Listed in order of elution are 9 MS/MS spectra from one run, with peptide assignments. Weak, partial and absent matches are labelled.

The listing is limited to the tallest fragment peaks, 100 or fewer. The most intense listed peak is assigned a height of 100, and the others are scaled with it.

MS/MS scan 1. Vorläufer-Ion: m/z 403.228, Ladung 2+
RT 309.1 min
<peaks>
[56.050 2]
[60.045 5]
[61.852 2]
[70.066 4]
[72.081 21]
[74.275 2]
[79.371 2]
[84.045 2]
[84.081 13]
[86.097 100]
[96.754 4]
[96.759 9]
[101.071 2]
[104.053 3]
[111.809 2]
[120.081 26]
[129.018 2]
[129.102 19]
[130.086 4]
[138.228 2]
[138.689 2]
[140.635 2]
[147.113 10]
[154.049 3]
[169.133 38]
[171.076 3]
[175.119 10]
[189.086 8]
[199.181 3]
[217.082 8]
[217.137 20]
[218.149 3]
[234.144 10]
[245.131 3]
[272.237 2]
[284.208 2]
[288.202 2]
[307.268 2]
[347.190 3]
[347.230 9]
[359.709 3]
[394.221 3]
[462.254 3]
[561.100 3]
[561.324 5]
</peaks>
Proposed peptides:
1) LMVDLSK, probability 80%
2) none of these, probability 20%
Assignments:
ion	m/z
immonium L/I	86.097
immonium V	72.081
a(2)	217.137
y(1)-H2O	129.102
immonium K-NH3	84.081
y(1)	147.113
y(2)	234.144
y(3)	347.230
y(5)	561.324
immonium S	60.045
y(1)-NH3	130.086
immonium M	104.053
y(4)	462.254
prec-H2O^2+	394.221
b(2)	245.131

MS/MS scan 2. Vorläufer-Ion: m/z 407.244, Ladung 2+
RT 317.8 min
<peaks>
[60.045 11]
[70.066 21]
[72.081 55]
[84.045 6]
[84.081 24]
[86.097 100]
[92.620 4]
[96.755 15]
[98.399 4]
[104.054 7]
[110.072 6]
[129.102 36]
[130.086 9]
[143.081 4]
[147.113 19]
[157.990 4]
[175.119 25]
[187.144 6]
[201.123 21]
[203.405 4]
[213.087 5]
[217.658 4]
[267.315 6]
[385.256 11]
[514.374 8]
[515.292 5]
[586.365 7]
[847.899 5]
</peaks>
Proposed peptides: unknown

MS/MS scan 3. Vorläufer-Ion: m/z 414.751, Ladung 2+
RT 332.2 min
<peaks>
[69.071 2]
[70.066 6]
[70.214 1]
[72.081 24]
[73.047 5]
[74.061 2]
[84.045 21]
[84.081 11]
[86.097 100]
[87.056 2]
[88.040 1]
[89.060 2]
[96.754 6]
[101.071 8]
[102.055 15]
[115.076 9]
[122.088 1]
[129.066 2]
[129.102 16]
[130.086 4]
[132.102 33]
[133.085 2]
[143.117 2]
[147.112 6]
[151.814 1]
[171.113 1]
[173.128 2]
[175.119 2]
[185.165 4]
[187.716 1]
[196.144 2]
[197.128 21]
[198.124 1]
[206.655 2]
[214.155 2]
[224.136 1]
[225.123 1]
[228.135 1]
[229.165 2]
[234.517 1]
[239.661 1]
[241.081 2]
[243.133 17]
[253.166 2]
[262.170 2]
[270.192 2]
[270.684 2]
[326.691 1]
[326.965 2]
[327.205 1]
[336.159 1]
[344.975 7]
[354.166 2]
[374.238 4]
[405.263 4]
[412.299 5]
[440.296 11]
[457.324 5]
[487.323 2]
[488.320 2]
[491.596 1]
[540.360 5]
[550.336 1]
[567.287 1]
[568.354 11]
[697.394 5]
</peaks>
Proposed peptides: no confident match

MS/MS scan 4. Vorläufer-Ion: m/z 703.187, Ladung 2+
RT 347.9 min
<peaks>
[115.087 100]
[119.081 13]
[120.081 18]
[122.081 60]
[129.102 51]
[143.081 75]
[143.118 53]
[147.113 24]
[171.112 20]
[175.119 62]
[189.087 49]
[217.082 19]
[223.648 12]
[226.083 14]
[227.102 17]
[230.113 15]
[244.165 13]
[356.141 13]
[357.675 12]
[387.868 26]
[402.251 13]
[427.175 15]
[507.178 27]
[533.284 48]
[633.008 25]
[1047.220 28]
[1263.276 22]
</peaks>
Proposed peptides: no peptide assigned

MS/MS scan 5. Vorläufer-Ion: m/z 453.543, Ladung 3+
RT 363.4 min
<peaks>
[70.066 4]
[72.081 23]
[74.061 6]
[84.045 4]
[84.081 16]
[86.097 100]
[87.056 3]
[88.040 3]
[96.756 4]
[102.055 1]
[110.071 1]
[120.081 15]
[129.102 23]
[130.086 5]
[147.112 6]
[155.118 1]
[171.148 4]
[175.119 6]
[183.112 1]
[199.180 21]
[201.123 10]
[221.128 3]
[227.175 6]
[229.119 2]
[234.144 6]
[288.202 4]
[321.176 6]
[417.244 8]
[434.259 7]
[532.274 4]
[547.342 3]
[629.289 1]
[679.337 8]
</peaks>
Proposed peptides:
1) TFRDC(+57.02)FDIER, probability 90%
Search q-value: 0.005
Assignments:
ion	m/z
immonium L/I	86.097
immonium F	120.081
int DI-CO	201.123
y(3)	417.244
y(5)	679.337
y(1)	175.119
a(1)	74.061
immonium E-H2O	84.045
y(4)	532.274
a(2)	221.128
immonium D	88.040
int DI	229.119
immonium E	102.055
y(9)^2+	629.289

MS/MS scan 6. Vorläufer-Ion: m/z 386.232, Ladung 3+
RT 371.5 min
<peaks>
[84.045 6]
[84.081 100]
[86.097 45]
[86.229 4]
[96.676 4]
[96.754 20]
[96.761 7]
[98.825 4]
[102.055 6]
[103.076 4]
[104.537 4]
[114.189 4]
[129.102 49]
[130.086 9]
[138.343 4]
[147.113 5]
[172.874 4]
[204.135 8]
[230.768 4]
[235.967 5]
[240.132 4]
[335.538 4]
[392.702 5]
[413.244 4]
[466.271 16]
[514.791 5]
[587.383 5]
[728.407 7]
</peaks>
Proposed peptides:
1) KPPVFRLDGK, probability 85%
2) none of these, probability 15%
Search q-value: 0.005
Assignments:
ion	m/z
immonium K-NH3	84.081
y(1)-H2O	129.102
immonium L/I	86.097
y(8)^2+	466.271
y(1)-NH3	130.086
y(2)	204.135
int PVFRLD	728.407
y(1)	147.113
y(9)^2+	514.791

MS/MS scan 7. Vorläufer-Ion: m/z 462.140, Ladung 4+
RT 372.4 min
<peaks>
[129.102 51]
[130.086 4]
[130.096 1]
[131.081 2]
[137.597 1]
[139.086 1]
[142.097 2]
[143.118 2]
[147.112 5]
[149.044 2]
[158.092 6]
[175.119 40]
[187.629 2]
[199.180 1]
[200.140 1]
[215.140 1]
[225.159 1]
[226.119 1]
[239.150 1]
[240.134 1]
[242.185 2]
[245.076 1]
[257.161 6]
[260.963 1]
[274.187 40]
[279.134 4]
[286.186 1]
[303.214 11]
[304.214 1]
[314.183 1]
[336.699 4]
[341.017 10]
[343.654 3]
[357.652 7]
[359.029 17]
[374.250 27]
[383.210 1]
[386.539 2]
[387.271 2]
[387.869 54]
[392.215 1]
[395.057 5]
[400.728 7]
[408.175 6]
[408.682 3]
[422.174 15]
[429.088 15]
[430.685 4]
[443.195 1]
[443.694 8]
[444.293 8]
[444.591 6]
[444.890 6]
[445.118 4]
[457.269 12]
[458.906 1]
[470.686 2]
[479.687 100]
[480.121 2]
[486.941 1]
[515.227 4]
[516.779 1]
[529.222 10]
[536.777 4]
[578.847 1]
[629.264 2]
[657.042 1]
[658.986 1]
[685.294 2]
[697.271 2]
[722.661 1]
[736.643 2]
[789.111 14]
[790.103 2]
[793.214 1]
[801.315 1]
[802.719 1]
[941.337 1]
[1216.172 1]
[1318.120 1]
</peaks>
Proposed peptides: unknown

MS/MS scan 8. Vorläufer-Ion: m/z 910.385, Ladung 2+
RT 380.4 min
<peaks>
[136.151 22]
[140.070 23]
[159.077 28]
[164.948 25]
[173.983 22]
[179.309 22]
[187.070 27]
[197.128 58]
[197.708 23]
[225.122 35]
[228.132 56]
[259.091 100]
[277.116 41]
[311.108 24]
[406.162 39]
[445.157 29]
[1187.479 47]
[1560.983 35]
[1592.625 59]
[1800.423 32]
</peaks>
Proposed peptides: unidentified

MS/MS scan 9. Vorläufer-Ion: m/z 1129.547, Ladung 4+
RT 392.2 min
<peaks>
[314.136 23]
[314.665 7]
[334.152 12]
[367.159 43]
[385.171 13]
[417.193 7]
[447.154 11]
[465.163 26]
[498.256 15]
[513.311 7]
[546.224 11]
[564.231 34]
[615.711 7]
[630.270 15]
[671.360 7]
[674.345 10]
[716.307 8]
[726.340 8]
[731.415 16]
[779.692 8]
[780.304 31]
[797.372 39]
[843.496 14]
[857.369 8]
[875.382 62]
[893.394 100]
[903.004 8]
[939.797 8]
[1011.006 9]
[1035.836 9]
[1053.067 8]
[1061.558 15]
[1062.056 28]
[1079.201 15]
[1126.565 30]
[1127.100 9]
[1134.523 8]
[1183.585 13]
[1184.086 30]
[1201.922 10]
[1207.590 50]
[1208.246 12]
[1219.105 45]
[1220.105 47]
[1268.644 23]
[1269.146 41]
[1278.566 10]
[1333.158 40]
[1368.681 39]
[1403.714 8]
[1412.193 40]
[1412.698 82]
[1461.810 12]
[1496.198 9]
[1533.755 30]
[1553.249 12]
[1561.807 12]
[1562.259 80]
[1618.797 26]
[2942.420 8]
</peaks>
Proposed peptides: none found

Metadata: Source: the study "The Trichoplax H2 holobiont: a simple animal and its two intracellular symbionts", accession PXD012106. The sample was sourced from Trichoplax sp. H2. Sample conditions: material: whole animals. The proteins underwent trypsin digestion. Fragmentation: HCD; instrument: Q Exactive.